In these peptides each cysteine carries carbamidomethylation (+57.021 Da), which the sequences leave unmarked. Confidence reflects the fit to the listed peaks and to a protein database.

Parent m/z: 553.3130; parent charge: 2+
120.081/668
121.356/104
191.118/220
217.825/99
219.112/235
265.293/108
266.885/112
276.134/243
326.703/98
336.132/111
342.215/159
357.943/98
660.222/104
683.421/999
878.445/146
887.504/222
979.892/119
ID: FAGFPALINR, 90%
PTMs: none
Matched intensity: 71%
From protein: Maltase-glucoamylase (MGAM, O43451)
Observed mass: 1104.611 Da
Stretches of unproven order: F1-A2, P5-R10
Identified fragments:
120.081/668 <imm. F>
121.356/104 <unassigned>
191.118/220 <a_2>
217.825/99 <unassigned>
219.112/235 <b_2>
265.293/108 <unassigned>
266.885/112 <unassigned>
276.134/243 <b_3>
326.703/98 <unassigned>
336.132/111 <unassigned>
342.215/159 <y_6 2+>
357.943/98 <unassigned>
660.222/104 <unassigned>
683.421/999 <y_6>
878.445/146 <unassigned>
887.504/222 <y_8>
979.892/119 <unassigned>

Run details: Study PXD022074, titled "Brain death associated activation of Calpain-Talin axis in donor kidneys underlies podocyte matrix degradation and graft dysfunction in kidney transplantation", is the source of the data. organism=Homo sapiens. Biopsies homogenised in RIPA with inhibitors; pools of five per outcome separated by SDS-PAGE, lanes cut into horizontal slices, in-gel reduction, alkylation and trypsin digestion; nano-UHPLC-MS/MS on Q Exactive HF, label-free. Digestion was done with trypsin. The peptides were measured on Q Exactive HF.